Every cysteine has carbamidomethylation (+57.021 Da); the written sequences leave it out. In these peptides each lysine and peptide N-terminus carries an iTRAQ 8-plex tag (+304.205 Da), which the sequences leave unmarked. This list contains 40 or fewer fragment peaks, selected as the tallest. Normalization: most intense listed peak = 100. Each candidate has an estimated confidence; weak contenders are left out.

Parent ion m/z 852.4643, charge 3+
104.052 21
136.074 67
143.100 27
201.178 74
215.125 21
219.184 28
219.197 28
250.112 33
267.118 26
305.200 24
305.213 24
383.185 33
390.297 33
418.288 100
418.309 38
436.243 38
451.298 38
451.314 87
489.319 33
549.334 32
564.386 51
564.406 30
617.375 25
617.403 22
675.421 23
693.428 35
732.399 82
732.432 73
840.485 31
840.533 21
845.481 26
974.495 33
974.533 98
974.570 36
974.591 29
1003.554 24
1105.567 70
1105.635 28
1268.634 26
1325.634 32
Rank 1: IAQDLEMYGINYFEIK
Est. probability: 99%
Molecular formula: C104[13C]14H183N25[15N]2O33S
Mass error: +4.2 ppm
Backbone bonds with an ion: 13 of 15
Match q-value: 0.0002
Measured neutral mass: 2554.371 Da
Annotated peaks: 104.052 = immonium M | 136.074 = immonium Y | 390.297 = a1 | 418.288 = b1 | 451.314 = y1 | 489.319 = b2 | 564.406 = y2 | 617.403 = b3 | 675.421 = y3-H2O | 693.428 = y3 | 732.432 = b4 | 845.481 = b5 | 974.533 = b6 | 1003.554 = y5 | 1105.567 = b7 | 1268.634 = b8 | 1325.634 = b9

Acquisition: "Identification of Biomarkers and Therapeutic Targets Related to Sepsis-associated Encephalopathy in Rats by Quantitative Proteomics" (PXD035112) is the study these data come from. Sampled organism(s): Rattus norvegicus. Sample conditions: strain: Sprague-Dawley; material: whole brain tissue; time: 24 h after surgery; mixed groups: cecal ligation and puncture sepsis and sham surgery. For digestion, trypsin was used. The spectra were recorded on TripleTOF 5600.